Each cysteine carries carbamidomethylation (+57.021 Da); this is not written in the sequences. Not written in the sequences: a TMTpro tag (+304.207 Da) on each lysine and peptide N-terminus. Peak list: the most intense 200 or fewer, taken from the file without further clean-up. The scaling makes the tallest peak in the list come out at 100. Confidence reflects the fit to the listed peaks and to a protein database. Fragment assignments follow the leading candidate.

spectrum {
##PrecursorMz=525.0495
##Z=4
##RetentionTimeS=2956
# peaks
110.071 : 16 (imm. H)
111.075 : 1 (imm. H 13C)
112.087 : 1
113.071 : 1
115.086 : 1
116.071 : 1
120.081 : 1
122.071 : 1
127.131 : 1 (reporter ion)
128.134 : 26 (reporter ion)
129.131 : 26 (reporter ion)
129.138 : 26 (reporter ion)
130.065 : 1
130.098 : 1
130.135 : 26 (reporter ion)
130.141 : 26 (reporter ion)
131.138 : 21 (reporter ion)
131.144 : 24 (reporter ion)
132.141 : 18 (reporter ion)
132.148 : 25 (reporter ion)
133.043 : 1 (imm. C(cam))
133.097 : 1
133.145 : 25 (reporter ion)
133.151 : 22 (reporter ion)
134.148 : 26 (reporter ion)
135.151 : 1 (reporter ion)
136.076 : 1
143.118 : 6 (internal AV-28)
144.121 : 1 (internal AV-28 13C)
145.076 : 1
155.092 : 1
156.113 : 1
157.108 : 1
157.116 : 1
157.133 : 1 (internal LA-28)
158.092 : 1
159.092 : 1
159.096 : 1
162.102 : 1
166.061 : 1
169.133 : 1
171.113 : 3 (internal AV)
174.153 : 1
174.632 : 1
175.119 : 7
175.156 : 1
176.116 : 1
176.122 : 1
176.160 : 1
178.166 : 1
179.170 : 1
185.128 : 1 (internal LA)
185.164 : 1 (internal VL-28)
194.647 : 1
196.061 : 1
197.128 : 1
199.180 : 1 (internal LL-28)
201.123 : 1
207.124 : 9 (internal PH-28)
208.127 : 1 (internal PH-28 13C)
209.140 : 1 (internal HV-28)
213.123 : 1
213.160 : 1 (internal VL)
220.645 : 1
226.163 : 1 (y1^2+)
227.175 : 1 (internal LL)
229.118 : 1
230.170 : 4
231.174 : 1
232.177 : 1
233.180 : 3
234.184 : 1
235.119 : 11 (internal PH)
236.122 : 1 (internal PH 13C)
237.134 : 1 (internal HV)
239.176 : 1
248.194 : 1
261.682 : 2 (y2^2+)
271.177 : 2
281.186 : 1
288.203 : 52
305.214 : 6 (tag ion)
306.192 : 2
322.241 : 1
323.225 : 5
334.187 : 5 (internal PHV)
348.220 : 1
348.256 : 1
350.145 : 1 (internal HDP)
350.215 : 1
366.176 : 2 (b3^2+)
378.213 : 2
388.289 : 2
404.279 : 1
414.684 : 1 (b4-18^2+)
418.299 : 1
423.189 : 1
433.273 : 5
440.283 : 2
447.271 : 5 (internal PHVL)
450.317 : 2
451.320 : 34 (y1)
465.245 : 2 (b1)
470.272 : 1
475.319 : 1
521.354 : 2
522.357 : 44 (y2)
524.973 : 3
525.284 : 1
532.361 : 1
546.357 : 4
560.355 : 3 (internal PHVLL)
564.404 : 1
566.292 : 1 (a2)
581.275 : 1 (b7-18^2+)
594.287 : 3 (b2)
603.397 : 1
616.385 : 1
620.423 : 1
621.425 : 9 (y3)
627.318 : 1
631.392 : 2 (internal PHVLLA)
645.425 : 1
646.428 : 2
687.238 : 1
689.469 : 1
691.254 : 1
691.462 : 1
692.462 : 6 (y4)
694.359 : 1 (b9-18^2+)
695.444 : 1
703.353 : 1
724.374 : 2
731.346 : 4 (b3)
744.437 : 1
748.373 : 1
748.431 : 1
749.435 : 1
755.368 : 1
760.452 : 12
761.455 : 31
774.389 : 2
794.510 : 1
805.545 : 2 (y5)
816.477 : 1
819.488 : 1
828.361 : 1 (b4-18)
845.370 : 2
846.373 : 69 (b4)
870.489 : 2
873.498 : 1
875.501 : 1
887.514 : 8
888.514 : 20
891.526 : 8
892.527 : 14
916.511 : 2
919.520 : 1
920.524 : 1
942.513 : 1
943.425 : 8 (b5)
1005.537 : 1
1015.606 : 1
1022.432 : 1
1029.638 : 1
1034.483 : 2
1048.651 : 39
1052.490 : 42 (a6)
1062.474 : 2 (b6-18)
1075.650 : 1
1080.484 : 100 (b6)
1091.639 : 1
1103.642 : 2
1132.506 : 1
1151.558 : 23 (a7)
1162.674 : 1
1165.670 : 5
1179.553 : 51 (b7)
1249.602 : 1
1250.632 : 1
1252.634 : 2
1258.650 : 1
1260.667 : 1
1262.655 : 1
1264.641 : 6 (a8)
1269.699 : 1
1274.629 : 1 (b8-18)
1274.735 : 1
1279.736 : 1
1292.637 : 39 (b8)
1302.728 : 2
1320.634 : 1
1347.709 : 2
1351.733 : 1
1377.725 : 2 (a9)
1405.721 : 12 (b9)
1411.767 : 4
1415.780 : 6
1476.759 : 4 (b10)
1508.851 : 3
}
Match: CEHDPHVLLAVAK
Estimated confidence: 99%
Other candidates: nothing close
Elemental formula: C81[13C]14H155N21[15N]4O25S | Precursor mass error: -0.4 ppm | Share of listed intensity explained: 72% | Measured neutral mass: 2096.169 Da | Residues whose order the peaks leave open: none

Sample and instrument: Species sampled: Rattus norvegicus. The sample: material: hippocampus; time: aged (70 weeks old at start); tmt mix: ethanol gavage and water gavage rats; fraction: 2. Digestion of the proteins employed trypsin. Acquisition was done on Q Exactive HF.